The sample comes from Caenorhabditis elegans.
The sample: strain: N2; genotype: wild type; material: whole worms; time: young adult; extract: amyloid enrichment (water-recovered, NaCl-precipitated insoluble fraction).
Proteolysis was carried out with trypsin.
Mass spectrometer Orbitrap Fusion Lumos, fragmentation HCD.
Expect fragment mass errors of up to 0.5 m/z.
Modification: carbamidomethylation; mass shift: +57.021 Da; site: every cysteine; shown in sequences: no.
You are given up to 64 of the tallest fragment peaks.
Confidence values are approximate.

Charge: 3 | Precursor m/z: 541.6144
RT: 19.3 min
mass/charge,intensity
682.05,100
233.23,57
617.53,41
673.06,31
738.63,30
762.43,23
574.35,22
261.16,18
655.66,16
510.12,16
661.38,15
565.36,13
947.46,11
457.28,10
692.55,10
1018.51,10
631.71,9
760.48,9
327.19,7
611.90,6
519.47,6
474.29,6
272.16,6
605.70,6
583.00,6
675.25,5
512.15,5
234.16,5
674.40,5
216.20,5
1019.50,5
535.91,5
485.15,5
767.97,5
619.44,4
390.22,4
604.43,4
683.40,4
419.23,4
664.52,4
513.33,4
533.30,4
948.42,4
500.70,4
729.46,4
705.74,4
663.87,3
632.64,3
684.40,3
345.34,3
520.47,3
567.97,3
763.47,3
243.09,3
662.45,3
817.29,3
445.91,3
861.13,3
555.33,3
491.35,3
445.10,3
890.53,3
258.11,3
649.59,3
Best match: FLESQAGKTGFGQPR
Confidence: 99%
Mass error: +0.1 ppm
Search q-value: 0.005
From protein: Calponin-like protein OV9M (clik-1, Q23050)
Organism: Caenorhabditis elegans
Observed mass: 1621.821 Da
Termini: one end was not made by the enzyme
Order not fixed by the main ion series: S4-Q5, G12-Q13, P14-R15
Peak annotations:
  233.23 a2
  261.16 b2
  272.16 y2
  390.22 b3
  445.91 y8^2+
  457.28 y4
  474.29 y9^2+
  510.12 y10^2+ or b10^2+
  604.43 y5
  617.53 y12^2+
  661.38 y6
  662.45 y6 isotope
  673.06 y13-18^2+
  682.05 y13^2+
  738.63 y14^2+
  762.43 y7
  763.47 y7 isotope
  890.53 y8
  947.46 y9
  948.42 y9 isotope
  1018.51 y10